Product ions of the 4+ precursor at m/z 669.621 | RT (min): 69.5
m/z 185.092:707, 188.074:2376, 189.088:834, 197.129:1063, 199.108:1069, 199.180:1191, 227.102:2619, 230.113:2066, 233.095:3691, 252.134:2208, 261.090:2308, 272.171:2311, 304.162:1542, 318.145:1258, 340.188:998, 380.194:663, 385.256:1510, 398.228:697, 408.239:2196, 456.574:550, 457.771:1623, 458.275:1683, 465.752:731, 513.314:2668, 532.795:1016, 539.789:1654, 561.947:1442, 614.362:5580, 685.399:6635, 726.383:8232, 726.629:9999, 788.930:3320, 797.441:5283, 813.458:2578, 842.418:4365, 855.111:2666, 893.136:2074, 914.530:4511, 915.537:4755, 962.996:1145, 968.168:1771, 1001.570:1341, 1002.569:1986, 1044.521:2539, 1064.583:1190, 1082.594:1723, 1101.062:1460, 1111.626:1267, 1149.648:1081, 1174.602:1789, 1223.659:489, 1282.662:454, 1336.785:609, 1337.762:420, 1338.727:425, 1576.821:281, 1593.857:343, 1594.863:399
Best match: QEPKPFDRLQQLLPATQATQLPR
Confidence: 90%
Could also be: -
PTMs: none | Calculated monoisotopic mass: 2674.4555 Da | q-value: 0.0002 | Source protein: BCL-6 corepressor (Bcor, Q8CGN4) | Neutral mass: 2674.455 Da | Residues the ladder does not order: Q1-Q11, P14-T16, P22-R23
Explained peaks:
230.113 → a2
272.171 → y2
385.256 → y3
398.228 → y7-H2O++
456.574 → b11+++
513.314 → y4
532.795 → y10-H2O++
614.362 → y5
685.399 → y6
788.930 → b13-NH3++
797.441 → b13++
813.458 → y7
1064.583 → y10-H2O
1082.594 → y10

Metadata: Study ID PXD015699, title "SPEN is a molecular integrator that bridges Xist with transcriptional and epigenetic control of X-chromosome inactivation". Organism(s): Mus musculus. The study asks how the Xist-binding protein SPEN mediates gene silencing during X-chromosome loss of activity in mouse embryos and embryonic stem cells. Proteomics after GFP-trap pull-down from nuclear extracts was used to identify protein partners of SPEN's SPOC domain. Sample details: material: nuclear extract; extract: GFP-trap immunoprecipitate. Digestion: trypsin. Spectra were recorded on Q Exactive HF-X using HCD fragmentation.